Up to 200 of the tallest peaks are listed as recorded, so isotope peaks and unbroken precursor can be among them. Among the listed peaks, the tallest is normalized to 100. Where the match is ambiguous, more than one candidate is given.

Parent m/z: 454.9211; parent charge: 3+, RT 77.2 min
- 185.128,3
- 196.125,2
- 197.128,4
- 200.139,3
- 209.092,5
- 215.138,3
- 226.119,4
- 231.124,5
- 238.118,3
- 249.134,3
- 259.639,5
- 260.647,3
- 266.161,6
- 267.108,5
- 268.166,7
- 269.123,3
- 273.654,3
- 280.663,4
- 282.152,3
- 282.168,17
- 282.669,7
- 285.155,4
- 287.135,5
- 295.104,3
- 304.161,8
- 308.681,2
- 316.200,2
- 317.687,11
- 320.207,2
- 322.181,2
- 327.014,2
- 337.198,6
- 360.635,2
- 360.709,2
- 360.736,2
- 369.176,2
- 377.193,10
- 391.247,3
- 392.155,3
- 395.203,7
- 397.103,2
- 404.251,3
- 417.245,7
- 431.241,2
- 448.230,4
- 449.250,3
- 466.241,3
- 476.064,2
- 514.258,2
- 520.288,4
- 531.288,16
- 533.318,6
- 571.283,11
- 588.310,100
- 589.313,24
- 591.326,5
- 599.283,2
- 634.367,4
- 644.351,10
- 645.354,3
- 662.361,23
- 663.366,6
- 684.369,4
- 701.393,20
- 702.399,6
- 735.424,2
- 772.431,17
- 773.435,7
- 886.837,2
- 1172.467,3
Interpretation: KHEPVAIGNLER, very strong
Modified residues: none
Monoisotopic mass: 1361.7415 Da
Precursor error: -0.1 ppm
Intensity explained: 69%
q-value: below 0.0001
Order not fixed by the main ion series: K1-H2, P4-V5, E11-R12
Ion assignments:
| m/z | ion |
|---|---|
| 185.128 | internal AI |
| 197.128 | internal PV |
| 238.118 | b4-NH3++ |
| 249.134 | b2-NH3 |
| 266.161 | b2 |
| 267.108 | internal HE |
| 268.166 | internal PVA |
| 285.155 | internal IGN |
| 287.135 | y2-NH3 |
| 304.161 | y2 |
| 377.193 | b3-H2O |
| 395.203 | b3 |
| 417.245 | y3 |
| 449.250 | parent-NH3+++ |
| 514.258 | y4-NH3 |
| 531.288 | y4 |
| 571.283 | y5-NH3 |
| 588.310 | y5 |
| 589.313 | y5 13C |
| 591.326 | b5 |
| 634.367 | a6 |
| 644.351 | b6-H2O |
| 645.354 | b6-H2O 13C |
| 662.361 | b6 |
| 663.366 | b6 13C |
| 684.369 | y6-NH3 |
| 701.393 | y6 |
| 702.399 | y6 13C |
| 772.431 | y7 |
| 773.435 | y7 13C |

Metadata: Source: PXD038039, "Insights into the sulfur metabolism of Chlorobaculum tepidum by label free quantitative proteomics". Source organism: Chlorobaculum tepidum TLS. Conditions of this sample: material: whole cell lysate; time: 20 hours post incubation. Digest: trypsin. The experiment used HCD for fragmentation.